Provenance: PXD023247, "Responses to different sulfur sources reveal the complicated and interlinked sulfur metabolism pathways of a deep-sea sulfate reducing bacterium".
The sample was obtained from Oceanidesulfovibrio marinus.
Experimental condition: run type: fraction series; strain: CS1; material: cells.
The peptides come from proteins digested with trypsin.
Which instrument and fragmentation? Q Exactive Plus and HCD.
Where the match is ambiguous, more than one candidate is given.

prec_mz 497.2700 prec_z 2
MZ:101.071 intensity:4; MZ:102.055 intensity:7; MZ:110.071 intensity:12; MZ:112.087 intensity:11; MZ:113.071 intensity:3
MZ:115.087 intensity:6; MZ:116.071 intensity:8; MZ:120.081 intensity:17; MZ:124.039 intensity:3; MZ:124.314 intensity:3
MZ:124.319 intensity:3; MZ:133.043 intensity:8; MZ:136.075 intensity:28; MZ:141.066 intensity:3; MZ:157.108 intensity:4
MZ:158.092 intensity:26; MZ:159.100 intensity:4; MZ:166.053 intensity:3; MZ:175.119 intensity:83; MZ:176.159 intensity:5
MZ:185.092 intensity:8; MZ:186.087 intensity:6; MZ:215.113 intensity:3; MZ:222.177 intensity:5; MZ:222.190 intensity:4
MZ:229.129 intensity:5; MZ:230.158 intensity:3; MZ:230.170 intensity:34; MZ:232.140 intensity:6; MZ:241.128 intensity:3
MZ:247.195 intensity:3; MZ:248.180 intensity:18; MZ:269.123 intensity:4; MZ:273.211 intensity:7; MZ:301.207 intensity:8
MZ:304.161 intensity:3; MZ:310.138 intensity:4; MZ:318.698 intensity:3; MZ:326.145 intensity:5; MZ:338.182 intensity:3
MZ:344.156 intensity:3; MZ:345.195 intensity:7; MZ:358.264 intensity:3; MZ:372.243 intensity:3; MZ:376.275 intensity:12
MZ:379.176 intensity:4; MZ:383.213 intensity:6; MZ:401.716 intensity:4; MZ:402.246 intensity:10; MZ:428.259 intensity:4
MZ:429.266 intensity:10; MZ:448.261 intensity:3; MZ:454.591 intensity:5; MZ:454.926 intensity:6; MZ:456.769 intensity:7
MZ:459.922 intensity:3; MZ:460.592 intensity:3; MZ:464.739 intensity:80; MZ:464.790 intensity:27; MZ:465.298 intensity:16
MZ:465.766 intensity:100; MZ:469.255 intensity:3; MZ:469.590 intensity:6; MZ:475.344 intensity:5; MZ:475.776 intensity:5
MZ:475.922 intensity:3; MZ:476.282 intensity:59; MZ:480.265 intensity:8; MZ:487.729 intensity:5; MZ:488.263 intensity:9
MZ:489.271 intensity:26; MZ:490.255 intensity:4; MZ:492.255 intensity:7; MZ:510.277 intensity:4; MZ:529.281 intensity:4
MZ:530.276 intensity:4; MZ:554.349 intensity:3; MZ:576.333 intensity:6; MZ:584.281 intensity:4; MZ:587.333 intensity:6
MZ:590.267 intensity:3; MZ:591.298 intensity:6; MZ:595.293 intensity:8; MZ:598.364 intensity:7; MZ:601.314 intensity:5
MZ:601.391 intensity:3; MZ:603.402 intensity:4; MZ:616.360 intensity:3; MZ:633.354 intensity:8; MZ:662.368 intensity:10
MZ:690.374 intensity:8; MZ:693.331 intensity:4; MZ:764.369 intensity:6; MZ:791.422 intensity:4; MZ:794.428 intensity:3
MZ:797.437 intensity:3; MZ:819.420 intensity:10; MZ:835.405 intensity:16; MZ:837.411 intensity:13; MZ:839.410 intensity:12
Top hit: [+229.1629]-AQFGGQ[+0.9840]R, probability 0.98
Monoisotopic mass: 992.5242 Da
Precursor error: +1.2 ppm
Explained intensity: 26%
Protein: DNA-directed RNA polymerase subunit beta (rpoB, A0ABX6NLD5)
Position in protein: 1279-1285
Taxon: Oceanidesulfovibrio marinus
Peak labels: 175.119: y1+; 304.161: y2+; 693.331: y6+; 301.207: b1+; 429.266: b2+; 576.333: b3+; 633.354: b4+; 690.374: b5+; 819.420: b6+; 157.108: y1-H2O+; 158.092: y1-NH3+; 344.156: y3-NH3+; 273.211: a1+; 791.422: a6+; 488.263: parent-H2O++; 101.071: imm(Q); 112.087: imm(R-NH3); 120.081: imm(F); 230.170: whole tag